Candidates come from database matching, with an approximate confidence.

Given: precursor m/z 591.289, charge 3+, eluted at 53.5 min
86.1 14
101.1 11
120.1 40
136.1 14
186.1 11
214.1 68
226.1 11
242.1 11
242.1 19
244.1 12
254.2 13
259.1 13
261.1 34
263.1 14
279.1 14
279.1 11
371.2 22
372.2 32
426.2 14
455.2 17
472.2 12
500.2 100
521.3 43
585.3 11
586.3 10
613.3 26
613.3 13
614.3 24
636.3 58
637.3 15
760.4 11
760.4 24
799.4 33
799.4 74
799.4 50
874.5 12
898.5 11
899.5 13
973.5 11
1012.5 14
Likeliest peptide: [Carbamidomethyl]-ALEELFNVYDFLNK - moderate
Observed mass: 1770.845 Da
Peak labels: 86.1 (imm L/I); 101.1 (a1); 120.1 (imm F); 136.1 (imm Y); 186.1 (b3 2+); 214.1 (a2); 242.1 (b2); 244.1 (y2-NH3); 261.1 (y2); 371.2 (b3); 472.2 (a4); 500.2 (b4); 521.3 (y4); 613.3 (b5); 636.3 (y5); 637.3 (y5 13C); 760.4 (b6); 799.4 (y6); 874.5 (b7); 898.5 (y7); 973.5 (b8); 1012.5 (y8)

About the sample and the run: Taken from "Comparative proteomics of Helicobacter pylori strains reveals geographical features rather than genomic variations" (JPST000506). The sample: organism: Helicobacter pylori. For digestion, trypsin was used. Fragments were measured at unit resolution, so match them within 0.5 m/z.